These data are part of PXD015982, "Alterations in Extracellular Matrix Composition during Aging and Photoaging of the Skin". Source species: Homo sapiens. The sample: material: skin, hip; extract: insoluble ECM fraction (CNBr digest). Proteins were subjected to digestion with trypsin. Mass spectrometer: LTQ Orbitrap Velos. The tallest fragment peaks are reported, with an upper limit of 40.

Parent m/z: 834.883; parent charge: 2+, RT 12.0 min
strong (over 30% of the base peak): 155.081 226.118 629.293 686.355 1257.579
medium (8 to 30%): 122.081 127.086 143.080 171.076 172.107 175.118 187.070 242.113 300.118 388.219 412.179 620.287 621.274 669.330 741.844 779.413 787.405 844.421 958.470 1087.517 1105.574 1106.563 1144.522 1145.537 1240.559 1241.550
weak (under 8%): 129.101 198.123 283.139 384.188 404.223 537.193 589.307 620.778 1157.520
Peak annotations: y1+ +R (175.118), y4+ +TGA (404.223), y6+ +GQ (589.307), y7+ +P (686.355), y8+ +T (787.405), y9+ +G (844.421), y10+ +N (958.470), y11+ +E (1087.517), y12+ +G (1144.522), y13+ +P(ox) (1257.579), y13++ (629.293), y16++ +PGA (741.844), b2+ +GE (187.070), b5+ +PGA (412.179), y7-NH3+ (669.330), y13-NH3+ (1240.559), y13-H2O++ (620.287), y13-NH3++ (620.778), a5+ (384.188), int(PG-CO) (127.086), int(P(ox)G-CO) (143.080), int(PG) (155.081), int(P(ox)G) (171.076), int(PGA) (226.118), int(GAP(ox)) (242.113), int(PGQ) (283.139), int(P(ox)GE) (300.118)
Top hit: GEPGAP(ox)GENGTPGQTGAR (probable, 90%)
Molecular formula: C66H105N23O28 | Theoretical neutral mass: 1667.7499 Da | Intensity explained: 79% | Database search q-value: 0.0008 | Species: Homo sapiens